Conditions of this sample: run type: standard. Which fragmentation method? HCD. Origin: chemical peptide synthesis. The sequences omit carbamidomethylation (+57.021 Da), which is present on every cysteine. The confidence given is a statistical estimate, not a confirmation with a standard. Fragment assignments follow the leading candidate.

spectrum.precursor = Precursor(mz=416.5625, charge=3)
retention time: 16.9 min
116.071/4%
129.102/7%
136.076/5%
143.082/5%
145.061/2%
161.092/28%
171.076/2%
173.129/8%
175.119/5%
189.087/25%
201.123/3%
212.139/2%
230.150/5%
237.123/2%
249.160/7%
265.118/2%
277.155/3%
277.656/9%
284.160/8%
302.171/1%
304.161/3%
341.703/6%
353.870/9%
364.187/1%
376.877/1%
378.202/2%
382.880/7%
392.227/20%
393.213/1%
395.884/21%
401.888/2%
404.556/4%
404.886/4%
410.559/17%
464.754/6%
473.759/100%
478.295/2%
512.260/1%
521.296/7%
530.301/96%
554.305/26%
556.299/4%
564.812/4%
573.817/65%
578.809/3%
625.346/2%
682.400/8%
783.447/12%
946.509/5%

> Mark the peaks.
immonium Y 136.08
a_2 161.09
b_2-H2O 171.08
internal SI-CO 173.13
y_1 175.12
b_2 189.09
internal SI 201.12
internal TK-H2O 212.14
internal TK 230.15
internal YT-CO 237.12
internal IY-CO 249.16
internal YT 265.12
internal IY 277.16
y_4++ 277.66
b_3-H2O 284.16
b_3 302.17
y_2 304.16
y_5++ 341.70
y_8+++ 353.87
internal SIY 364.19
internal IYT 378.20
y_9+++ 382.88
y_6++ 392.23
internal YTK 393.21
precursor-H2O+++ 410.56
y_7-H2O++ 464.75
y_7++ 473.76
y_8-H2O++ 521.30
y_8++ 530.30
y_4 554.31
y_9-H2O++ 564.81
y_9++ 573.82
y_5 682.40
y_6 783.45
y_7 946.51

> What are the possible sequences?
1. TSIYTKHLER, probability 99%